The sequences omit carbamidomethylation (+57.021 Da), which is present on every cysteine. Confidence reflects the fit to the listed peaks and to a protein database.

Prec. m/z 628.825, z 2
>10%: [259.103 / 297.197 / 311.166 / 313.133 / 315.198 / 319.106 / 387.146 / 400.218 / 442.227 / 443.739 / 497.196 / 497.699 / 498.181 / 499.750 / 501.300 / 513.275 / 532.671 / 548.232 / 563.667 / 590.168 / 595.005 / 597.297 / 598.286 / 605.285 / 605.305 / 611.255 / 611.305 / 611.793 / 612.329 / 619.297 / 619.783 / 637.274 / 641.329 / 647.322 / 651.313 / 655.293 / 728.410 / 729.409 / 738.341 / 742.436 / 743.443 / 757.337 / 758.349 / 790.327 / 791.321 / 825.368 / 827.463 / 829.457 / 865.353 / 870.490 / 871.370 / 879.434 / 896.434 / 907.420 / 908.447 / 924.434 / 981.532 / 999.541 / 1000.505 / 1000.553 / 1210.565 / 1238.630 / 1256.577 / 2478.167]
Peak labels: 315.198 -> y3, 501.300 -> y5, 742.436 -> y7, 870.490 -> y8, 999.541 -> y9, 387.146 -> b3, 612.329 -> y6-NH3, 981.532 -> y9-H2O, 497.196 -> b4-H2O, 498.181 -> b4-NH3, 611.255 -> b5-NH3, 738.341 -> b6-H2O, 825.368 -> b7-H2O, 924.434 -> b8-H2O, 1000.553 -> y9 isotope
Candidate peptides: {"QEEQLQSVPAK": 0.99}
Mods: none; Chemical formula: C53H89N15O20; Matched intensity: 35%; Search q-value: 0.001; Protein match: Acrosomal protein KIAA1210 (Kiaa1210, E9Q0C6); Residues: 220-230; Protein's organism: Mus musculus

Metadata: Sample organism: Mus musculus. Digestion enzyme: trypsin. MS used: timsTOF Pro.